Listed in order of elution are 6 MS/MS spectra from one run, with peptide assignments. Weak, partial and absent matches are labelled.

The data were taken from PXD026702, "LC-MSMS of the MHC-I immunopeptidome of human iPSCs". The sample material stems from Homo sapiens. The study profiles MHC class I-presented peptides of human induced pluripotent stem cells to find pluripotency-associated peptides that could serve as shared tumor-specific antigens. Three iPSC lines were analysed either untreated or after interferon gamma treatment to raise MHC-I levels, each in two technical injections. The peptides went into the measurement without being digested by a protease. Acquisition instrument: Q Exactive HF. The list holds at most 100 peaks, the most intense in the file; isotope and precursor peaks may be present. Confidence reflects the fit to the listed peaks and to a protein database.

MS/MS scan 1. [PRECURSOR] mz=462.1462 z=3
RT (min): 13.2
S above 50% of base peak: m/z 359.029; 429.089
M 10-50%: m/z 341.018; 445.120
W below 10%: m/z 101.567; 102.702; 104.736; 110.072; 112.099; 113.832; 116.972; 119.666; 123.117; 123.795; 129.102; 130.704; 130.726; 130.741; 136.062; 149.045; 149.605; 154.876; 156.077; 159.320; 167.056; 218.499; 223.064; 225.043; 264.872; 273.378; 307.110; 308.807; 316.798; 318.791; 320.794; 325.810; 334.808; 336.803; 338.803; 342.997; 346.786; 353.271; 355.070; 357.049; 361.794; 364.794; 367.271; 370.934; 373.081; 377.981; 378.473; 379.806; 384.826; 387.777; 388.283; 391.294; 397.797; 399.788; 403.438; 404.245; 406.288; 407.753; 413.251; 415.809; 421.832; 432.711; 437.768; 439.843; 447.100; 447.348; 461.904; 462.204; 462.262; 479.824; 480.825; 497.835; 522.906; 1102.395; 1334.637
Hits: unidentified

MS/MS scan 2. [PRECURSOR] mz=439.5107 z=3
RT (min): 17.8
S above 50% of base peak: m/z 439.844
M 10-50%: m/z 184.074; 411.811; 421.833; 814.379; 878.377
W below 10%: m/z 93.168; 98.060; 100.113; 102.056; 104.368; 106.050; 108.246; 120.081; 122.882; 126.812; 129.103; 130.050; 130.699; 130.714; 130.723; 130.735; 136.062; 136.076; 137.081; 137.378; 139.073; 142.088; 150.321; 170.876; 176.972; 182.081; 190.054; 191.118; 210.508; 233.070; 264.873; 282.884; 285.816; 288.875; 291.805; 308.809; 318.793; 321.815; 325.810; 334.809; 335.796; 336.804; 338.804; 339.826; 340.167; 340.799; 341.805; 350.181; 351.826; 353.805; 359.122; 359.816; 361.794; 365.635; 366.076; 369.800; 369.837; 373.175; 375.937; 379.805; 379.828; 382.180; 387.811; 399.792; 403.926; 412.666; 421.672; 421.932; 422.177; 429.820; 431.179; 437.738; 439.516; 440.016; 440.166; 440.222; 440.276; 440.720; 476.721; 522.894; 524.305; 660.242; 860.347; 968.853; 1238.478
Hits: no reliable match

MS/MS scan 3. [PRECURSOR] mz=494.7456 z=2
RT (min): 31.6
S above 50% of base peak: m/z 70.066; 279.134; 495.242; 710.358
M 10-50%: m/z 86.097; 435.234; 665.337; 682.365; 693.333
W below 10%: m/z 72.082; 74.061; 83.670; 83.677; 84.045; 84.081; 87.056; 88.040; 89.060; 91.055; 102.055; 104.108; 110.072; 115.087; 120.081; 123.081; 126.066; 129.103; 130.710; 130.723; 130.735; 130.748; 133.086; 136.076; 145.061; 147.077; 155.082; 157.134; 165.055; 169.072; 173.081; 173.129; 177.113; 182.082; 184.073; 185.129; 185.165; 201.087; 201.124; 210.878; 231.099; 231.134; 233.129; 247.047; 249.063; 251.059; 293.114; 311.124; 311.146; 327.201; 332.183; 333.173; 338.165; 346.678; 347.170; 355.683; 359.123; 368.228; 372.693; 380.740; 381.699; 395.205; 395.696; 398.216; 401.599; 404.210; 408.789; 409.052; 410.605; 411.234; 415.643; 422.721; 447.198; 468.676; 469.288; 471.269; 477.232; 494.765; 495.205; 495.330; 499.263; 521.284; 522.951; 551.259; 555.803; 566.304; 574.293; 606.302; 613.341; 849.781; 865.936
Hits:
#1 SGPRTPNPY (0.85)
Intensity explained: 48% | Source protein: Malectin (MLEC, Q14165)
Assigned peaks: immonium P = 70.07; immonium T = 74.06; immonium N = 87.06; immonium Y = 136.08; b2 = 145.06; internal GP = 155.08; y1 = 182.08; y2 = 279.13; b7-18^2 = 346.68; b7-17^2 = 347.17; b7^2 = 355.68; b8-18^2 = 395.21; b8-17^2 = 395.70; b4 = 398.22; b8^2 = 404.21; y7^2 = 422.72; a5 = 471.27; b5 = 499.26; internal PRTPN = 566.30; a7 = 682.37; b7-17 = 693.33; b7 = 710.36

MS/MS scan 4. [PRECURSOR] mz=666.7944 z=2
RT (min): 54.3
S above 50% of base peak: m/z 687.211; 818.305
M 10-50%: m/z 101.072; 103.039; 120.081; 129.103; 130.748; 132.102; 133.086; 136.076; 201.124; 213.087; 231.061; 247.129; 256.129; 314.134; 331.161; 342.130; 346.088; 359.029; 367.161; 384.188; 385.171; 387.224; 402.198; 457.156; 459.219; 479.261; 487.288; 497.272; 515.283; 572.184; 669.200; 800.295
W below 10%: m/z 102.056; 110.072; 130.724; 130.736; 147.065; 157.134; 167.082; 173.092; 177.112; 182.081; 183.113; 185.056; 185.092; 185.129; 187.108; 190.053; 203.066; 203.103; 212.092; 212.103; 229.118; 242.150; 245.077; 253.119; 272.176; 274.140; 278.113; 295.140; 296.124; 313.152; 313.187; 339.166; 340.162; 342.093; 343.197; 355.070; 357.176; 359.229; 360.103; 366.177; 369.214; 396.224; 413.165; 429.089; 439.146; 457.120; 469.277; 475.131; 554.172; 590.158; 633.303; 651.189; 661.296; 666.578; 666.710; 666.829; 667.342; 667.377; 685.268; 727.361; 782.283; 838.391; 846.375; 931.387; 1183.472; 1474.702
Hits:
#1 QTTALPDEDDDL (0.98)
Intensity explained: 61% | Source protein: GTP-binding nuclear protein Ran (RAN, P62826)
Assigned peaks: a1 = 101.07; immonium E = 102.06; y1 = 132.10; b2-18 = 212.10; b2-17 = 213.09; y2-18 = 229.12; y2 = 247.13; internal TTA-18 = 256.13; internal TTA = 274.14; b3-18 = 313.15; b3-17 = 314.13; b3 = 331.16; internal DED-18 = 342.09; internal PDE = 342.13; internal DDD = 346.09; internal DED = 360.10; b4-18 = 384.19; b4-17 = 385.17; internal TTAL = 387.22; b4 = 402.20; internal PDED = 457.16; internal DEDD = 475.13; a5 = 487.29; b5-18 = 497.27; b5 = 515.28; internal PDEDD = 572.18; internal PDEDDD = 687.21; b7 = 727.36; y7-18 = 800.30; y7 = 818.31; b8-18 = 838.39; y8 = 931.39; b11-18 = 1183.47

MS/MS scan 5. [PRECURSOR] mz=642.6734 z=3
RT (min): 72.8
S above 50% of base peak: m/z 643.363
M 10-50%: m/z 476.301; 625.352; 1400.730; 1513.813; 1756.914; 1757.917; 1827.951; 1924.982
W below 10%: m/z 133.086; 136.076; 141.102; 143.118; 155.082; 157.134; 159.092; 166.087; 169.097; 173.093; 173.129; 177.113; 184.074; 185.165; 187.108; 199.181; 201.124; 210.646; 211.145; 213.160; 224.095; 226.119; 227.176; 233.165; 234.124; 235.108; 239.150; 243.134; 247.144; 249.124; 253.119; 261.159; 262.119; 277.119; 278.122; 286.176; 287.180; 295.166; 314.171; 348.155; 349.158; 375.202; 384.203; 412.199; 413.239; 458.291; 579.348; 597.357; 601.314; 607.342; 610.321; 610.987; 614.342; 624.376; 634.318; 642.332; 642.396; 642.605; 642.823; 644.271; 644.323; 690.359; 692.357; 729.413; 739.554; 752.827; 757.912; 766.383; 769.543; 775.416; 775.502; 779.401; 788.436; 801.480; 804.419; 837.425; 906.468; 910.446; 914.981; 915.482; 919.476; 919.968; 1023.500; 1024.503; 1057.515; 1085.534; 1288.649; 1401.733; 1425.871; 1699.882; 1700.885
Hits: unknown

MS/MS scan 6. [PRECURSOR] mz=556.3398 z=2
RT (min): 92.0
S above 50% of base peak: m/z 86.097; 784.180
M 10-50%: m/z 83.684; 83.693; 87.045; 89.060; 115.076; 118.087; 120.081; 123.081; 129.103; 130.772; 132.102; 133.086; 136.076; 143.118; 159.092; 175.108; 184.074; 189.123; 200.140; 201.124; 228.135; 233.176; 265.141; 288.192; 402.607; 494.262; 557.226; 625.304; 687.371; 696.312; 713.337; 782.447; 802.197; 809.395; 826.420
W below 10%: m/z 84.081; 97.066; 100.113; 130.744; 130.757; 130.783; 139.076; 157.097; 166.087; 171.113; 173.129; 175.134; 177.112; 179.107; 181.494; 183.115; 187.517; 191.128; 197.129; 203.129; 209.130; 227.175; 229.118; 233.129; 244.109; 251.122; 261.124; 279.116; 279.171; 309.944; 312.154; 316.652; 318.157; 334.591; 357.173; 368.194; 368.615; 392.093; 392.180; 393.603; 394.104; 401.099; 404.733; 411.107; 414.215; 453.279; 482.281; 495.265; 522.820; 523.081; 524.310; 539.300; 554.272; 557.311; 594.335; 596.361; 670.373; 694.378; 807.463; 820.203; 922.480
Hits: none found